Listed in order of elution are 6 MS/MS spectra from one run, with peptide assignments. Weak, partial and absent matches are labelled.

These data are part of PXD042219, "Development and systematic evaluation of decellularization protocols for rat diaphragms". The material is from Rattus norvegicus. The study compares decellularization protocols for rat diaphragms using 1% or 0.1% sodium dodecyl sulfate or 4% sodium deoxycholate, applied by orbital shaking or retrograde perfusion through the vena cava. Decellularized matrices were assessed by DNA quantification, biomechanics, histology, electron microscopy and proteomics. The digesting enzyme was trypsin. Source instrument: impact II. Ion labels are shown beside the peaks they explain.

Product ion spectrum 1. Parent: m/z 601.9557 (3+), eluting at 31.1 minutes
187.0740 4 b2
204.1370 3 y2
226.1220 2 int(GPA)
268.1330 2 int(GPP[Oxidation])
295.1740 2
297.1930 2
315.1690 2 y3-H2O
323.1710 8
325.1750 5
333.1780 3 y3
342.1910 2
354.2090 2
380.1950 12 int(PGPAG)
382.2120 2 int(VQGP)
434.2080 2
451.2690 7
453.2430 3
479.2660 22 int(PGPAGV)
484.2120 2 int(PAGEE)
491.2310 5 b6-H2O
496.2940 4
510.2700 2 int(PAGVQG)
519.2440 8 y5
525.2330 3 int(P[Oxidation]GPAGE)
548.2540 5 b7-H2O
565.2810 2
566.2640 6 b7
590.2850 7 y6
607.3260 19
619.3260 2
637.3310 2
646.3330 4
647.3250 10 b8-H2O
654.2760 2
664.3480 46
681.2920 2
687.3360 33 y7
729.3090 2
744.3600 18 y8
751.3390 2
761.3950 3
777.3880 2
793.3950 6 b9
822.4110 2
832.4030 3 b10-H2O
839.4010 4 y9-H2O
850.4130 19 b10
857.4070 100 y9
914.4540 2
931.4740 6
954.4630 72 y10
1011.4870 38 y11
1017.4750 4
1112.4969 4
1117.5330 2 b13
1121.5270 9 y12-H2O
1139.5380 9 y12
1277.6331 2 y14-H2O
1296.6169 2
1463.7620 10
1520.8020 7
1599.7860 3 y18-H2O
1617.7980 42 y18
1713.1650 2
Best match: GEPGPAGVQGPP[Oxidation]GPAGEEGK
Certainty: good
Mods: oxidation on P12
Formula: C76H118N22O29
Theoretical neutral mass: 1802.8435 Da
Matched intensity: 74%
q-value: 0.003
Source protein: Collagen alpha-1(I) chain (Col1a1, P02454)
Residues: 438-457

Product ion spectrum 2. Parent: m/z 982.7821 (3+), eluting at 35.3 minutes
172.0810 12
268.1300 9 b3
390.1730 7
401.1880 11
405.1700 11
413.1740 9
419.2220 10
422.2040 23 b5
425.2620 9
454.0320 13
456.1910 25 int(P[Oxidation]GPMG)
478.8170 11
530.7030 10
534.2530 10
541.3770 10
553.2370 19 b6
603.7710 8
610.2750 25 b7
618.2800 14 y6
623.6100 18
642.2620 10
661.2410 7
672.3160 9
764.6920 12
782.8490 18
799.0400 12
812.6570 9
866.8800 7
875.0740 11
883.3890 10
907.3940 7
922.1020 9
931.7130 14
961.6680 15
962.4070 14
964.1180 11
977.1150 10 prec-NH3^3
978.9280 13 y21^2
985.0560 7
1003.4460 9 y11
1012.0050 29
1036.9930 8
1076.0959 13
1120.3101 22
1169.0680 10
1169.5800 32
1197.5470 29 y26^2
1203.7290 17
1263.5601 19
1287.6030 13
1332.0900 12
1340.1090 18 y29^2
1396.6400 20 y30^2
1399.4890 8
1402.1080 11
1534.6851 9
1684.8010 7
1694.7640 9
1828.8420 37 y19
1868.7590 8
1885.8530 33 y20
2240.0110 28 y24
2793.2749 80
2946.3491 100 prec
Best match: GPP[Oxidation]GPMGPP[Oxidation]GLAGPP[Oxidation]GESGREGSP[Oxidation]GAEGSP[Oxidation]GR
Certainty: speculative

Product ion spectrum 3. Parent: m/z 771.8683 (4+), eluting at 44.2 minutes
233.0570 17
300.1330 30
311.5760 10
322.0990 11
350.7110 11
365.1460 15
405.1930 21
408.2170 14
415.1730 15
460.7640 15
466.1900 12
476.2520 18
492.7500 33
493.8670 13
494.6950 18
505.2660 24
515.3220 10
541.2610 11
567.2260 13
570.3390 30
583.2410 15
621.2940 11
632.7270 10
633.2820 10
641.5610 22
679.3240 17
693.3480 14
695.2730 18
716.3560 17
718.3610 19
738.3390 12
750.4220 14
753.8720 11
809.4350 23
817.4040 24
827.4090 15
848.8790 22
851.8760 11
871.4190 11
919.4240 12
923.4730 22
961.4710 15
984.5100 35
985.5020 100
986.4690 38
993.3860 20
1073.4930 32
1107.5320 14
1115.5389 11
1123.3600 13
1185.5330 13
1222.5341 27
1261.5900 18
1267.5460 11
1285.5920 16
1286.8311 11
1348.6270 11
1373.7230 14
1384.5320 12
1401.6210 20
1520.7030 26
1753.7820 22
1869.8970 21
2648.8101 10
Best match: none found

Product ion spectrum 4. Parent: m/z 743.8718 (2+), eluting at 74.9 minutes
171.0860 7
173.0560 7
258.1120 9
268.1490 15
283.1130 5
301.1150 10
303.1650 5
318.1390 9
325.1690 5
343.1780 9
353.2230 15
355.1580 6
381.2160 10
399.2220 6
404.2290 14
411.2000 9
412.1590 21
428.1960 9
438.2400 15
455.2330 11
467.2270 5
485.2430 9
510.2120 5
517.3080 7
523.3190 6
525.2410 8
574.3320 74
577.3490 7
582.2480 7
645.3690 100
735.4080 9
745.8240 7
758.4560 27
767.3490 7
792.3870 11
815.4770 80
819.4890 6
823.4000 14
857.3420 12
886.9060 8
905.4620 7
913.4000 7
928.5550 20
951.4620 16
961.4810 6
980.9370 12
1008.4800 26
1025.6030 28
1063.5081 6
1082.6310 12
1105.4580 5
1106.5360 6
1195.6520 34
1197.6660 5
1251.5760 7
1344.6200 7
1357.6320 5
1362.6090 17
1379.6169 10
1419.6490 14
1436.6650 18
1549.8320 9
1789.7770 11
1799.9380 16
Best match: no confident match

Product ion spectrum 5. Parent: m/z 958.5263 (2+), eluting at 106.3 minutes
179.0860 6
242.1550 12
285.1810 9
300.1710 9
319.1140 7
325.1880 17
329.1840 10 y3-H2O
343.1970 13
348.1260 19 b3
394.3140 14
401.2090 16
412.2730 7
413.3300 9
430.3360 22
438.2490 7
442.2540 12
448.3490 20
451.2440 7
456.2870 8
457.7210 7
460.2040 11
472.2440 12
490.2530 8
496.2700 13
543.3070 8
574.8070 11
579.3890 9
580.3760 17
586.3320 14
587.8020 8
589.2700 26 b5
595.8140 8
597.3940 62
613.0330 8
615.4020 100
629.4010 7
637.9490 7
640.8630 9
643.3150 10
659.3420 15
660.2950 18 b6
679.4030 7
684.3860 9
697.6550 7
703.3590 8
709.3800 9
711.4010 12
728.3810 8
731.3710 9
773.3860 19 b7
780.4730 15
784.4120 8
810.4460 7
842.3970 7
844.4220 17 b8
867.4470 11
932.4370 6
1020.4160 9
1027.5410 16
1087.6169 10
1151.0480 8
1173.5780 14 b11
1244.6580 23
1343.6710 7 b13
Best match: AEM[Oxidation]LQALASLEAVLLQTV
Certainty: fair

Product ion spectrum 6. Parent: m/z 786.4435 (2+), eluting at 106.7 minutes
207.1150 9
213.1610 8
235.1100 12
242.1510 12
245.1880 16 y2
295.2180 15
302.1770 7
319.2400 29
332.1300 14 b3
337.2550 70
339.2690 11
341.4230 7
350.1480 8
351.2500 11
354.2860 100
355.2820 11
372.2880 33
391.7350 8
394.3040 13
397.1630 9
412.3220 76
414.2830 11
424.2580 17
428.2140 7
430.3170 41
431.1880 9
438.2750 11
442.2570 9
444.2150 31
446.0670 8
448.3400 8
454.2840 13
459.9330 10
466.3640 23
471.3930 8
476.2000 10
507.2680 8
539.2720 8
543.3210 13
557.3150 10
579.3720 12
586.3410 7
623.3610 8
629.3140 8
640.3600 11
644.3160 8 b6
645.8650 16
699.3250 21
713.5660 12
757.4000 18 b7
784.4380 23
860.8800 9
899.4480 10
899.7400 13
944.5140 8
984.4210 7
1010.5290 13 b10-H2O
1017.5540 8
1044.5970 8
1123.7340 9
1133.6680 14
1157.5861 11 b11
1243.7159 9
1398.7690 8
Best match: AEMLQALASLEAVLL
Certainty: fair